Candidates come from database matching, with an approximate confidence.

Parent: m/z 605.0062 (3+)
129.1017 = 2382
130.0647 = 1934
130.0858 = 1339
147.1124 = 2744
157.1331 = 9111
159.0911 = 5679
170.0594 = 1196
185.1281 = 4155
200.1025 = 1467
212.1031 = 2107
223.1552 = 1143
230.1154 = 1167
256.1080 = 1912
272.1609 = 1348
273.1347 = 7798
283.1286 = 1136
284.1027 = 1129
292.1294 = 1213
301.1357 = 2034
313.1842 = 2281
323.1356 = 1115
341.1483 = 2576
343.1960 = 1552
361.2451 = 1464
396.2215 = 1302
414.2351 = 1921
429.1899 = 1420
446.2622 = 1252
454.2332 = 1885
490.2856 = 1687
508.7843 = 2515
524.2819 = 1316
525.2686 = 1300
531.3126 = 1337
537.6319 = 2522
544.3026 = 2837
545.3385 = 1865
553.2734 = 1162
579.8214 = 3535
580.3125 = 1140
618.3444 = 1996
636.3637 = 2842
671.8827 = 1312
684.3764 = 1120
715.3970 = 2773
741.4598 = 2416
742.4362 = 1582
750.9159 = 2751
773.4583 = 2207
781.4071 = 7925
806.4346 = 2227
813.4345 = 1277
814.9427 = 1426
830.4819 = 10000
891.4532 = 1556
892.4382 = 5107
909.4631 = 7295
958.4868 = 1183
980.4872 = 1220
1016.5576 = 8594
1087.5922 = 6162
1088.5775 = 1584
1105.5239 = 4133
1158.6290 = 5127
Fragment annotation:
mz,ion
147.11,y1+
773.46,y7+
830.48,y8+
1016.56,y9+
508.78,y9++
1087.59,y10+
544.30,y10++
1158.63,y11+
579.82,y11++
636.36,y12++
671.88,y13++
715.40,y14++
750.92,y15++
814.94,y16++
185.13,b2+
313.18,b3+
684.38,b15++
129.10,y1-H2O+
130.09,y1-NH3+
806.43,y16-NH3++
454.23,b5-NH3+
524.28,b6-H2O+
525.27,b6-NH3+
157.13,a2+
200.10,int(QA)
272.16,int(SAL)
343.20,int(ASAL)
159.09,immonium W
Potential peptides: {"ALQASALAAWGGKAANK[Carbamidomethyl]K": "weak, 60%", "ALQASALAAWGGK[Carbamidomethyl]AANKK": "very weak, 15%"}
Positional isomers that this scan does not fully resolve.
Observed mass: 1811.997 Da

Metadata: Species of origin: Mus musculus. Sample details: material: liver; extract: carbamyl-lysine peptide immunoenrichment. The proteins underwent trypsin digestion. Instrument used: Orbitrap Fusion Lumos. Fragmentation used: HCD.